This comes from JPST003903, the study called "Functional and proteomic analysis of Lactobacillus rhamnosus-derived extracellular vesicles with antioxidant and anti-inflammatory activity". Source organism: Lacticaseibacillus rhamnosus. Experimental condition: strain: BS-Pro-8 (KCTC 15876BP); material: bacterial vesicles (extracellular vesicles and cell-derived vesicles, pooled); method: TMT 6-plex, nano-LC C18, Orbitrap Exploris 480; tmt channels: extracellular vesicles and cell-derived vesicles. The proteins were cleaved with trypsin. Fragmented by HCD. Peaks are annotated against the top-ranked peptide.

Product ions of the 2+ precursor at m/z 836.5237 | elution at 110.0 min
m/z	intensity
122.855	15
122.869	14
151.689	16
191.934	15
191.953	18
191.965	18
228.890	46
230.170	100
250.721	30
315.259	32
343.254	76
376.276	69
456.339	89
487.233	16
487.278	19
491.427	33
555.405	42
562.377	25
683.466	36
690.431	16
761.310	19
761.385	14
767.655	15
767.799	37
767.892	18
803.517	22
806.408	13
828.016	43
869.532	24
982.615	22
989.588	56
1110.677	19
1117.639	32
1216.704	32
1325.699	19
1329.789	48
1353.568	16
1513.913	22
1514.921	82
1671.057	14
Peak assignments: tag ion (230.170) | b2 (456.339) | b1 (343.254) | y1 (376.276) | y7 (989.588) | y10 (1329.789) | p-17^2 (828.016) | b3 (555.405) | b4 (683.466) | a1 (315.259) | y8 (1117.639) | y9 (1216.704) | y3 (562.377) | b6 (869.532) | y5 (803.517) | b7 (982.615) | b8 (1110.677) | y4 (690.431)
Matches:
  [TMT6plex]-IIVQGELQSVK[TMT6plex] | high
Calculated mass: 1671.0337 Da; Cleavages seen: 8 of 10; Observed mass: 1671.033 Da; Residues whose order the peaks leave open: G5-E6, S9-V10